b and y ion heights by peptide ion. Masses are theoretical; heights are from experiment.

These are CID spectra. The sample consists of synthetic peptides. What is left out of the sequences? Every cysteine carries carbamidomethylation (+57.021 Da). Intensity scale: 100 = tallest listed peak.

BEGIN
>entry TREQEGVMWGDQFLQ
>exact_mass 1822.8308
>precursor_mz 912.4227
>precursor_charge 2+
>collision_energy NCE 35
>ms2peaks
258.156 ... 0.40% = b2, 260.160 ... 4.32% = y2, 387.199 ... 4.30% = b3, 400.698 ... 0.45% = b7 2+
407.229 ... 6.52% = y3, 466.219 ... 0.96% = b8 2+, 515.257 ... 9.55% = b4, 535.287 ... 7.10% = y4
559.258 ... 0.51% = b9 2+, 644.300 ... 21.83% = b5, 645.283 ... 5.76% = b11 2+, 650.314 ... 4.45% = y5
701.321 ... 7.38% = b6, 707.336 ... 30.88% = y6, 709.312 ... 2.19% = b12 2+, 782.846 ... 20.58% = b13 2+
800.390 ... 97.31% = b7, 839.388 ... 100.00% = b14 2+, 861.899 ... 2.33% = y14 2+, 893.415 ... 64.50% = y7
931.430 ... 86.72% = b8, 1024.456 ... 82.23% = y8, 1117.510 ... 97.36% = b9, 1123.524 ... 3.67% = y9
1174.531 ... 8.75% = b10, 1180.546 ... 14.10% = y10, 1289.558 ... 15.70% = b11, 1309.588 ... 6.06% = y11
1417.616 ... 20.37% = b12, 1437.647 ... 1.58% = y12, 1564.685 ... 20.95% = b13, 1566.689 ... 8.53% = y13
1677.769 ... 15.15% = b14
END

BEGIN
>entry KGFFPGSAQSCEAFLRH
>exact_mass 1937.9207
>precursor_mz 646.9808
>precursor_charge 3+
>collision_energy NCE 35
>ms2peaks
186.124 ... 0.32% = b2, 213.135 ... 0.56% = y3 2+, 286.669 ... 1.99% = y4 2+, 289.160 ... 0.48% = b5 2+
312.178 ... 9.17% = y2, 322.187 ... 3.65% = y5 2+, 333.192 ... 4.57% = b3, 361.187 ... 1.48% = b7 2+
386.709 ... 1.16% = y6 2+, 396.706 ... 1.67% = b8 2+, 425.262 ... 14.14% = y3, 460.735 ... 2.03% = b9 2+
466.724 ... 6.47% = y7 2+, 480.261 ... 26.90% = b4, 504.251 ... 4.67% = b10 2+, 510.240 ... 13.38% = y8 2+
572.330 ... 26.32% = y4, 574.269 ... 4.13% = y9 2+, 577.313 ... 2.36% = b5, 584.266 ... 1.90% = b11 2+
609.788 ... 2.84% = y10 2+, 634.335 ... 3.55% = b6, 643.367 ... 0.08% = y5, 648.788 ... 0.08% = b12 2+
653.304 ... 4.11% = y11 2+, 681.815 ... 4.23% = y12 2+, 684.306 ... 8.01% = b13 2+, 721.367 ... 15.11% = b7
730.341 ... 66.89% = y13 2+, 757.840 ... 2.24% = b14 2+, 772.410 ... 19.41% = y6, 792.404 ... 12.92% = b8
803.875 ... 17.59% = y14 2+, 814.382 ... 1.98% = b15 2+, 877.409 ... 8.84% = y15 2+, 892.433 ... 100.00% = b16 2+
905.920 ... 59.62% = y16 2+, 920.462 ... 12.76% = b9, 932.441 ... 10.14% = y7, 1007.495 ... 6.68% = b10
1019.473 ... 13.10% = y8, 1147.531 ... 1.92% = y9, 1167.525 ... 1.61% = b11, 1218.568 ... 0.39% = y10
1296.568 ... 1.90% = b12, 1305.600 ... 1.81% = y11, 1362.622 ... 0.19% = y12, 1367.605 ... 1.17% = b13
1459.675 ... 0.79% = y13, 1514.673 ... 0.42% = b14, 1606.743 ... 0.03% = y14, 1627.757 ... 0.13% = b15
END

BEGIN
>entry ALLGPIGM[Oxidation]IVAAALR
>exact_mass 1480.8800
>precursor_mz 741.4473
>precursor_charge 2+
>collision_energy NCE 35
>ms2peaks
288.203 ... 4.24% = y2, 298.213 ... 1.69% = b3, 355.234 ... 3.83% = b4, 357.237 ... 0.19% = y7 2+
359.240 ... 9.28% = y3, 430.277 ... 11.52% = y4, 452.287 ... 3.47% = b5, 459.266 ... 0.27% = y9 2+
501.314 ... 17.26% = y5, 515.807 ... 1.02% = y10 2+, 592.845 ... 65.04% = y12 2+, 600.383 ... 15.15% = y6
622.392 ... 3.18% = b7, 649.387 ... 100.00% = y13 2+, 705.929 ... 3.30% = y14 2+, 713.467 ... 13.16% = y7
769.428 ... 3.16% = b8, 860.502 ... 9.88% = y8, 882.512 ... 4.99% = b9, 917.524 ... 45.85% = y9
981.580 ... 7.80% = b10, 1030.608 ... 3.62% = y10, 1052.617 ... 6.81% = b11, 1123.654 ... 7.31% = b12
1127.661 ... 26.10% = y11, 1184.682 ... 20.15% = y12, 1194.692 ... 5.26% = b13, 1297.766 ... 2.59% = y13
1307.776 ... 3.23% = b14
END

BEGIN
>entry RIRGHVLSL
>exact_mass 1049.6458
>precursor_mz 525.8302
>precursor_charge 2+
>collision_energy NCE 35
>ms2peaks
219.134 ... 17.40% = y2, 242.161 ... 3.85% = b4 2+, 270.192 ... 3.76% = b2, 310.691 ... 14.97% = b5 2+
313.187 ... 4.79% = y6 2+, 332.218 ... 7.33% = y3, 360.225 ... 42.87% = b6 2+, 391.238 ... 2.25% = y7 2+
416.767 ... 100.00% = b7 2+, 426.294 ... 29.93% = b3, 431.286 ... 3.00% = y4, 447.780 ... 9.53% = y8 2+
460.283 ... 84.57% = b8 2+, 483.315 ... 16.15% = b4, 568.345 ... 11.96% = y5, 620.374 ... 4.35% = b5
625.367 ... 13.54% = y6, 719.442 ... 2.28% = b6, 781.468 ... 8.49% = y7, 832.526 ... 4.09% = b7
894.552 ... 11.81% = y8, 919.558 ... 1.21% = b8
END

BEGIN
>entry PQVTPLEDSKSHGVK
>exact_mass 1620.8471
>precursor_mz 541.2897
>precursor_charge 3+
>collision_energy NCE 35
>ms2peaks
226.119 ... 20.96% = b2, 246.181 ... 1.35% = y2, 264.150 ... 0.72% = y5 2+, 303.203 ... 3.08% = y3
325.187 ... 7.70% = b3, 328.198 ... 0.98% = y6 2+, 371.714 ... 16.78% = y7 2+, 426.235 ... 17.86% = b4
429.227 ... 10.14% = y8 2+, 440.262 ... 5.89% = y4, 493.749 ... 6.49% = y9 2+, 523.287 ... 78.66% = b5
527.294 ... 21.98% = y5, 548.288 ... 0.73% = b10 2+, 550.291 ... 2.53% = y10 2+, 591.804 ... 0.55% = b11 2+
598.817 ... 27.98% = y11 2+, 636.372 ... 6.12% = b6, 649.341 ... 42.11% = y12 2+, 655.389 ... 4.37% = y6
660.333 ... 5.20% = b12 2+, 688.844 ... 4.10% = b13 2+, 698.875 ... 100.00% = y13 2+, 738.378 ... 18.58% = b14 2+
742.421 ... 7.35% = y7, 762.904 ... 10.04% = y14 2+, 765.414 ... 7.39% = b7, 857.448 ... 5.31% = y8
880.441 ... 8.46% = b8, 967.473 ... 1.88% = b9, 986.490 ... 1.92% = y9, 1095.568 ... 0.80% = b10
1099.574 ... 0.14% = y10, 1182.600 ... 0.07% = b11, 1196.627 ... 1.34% = y11, 1297.675 ... 0.30% = y12
END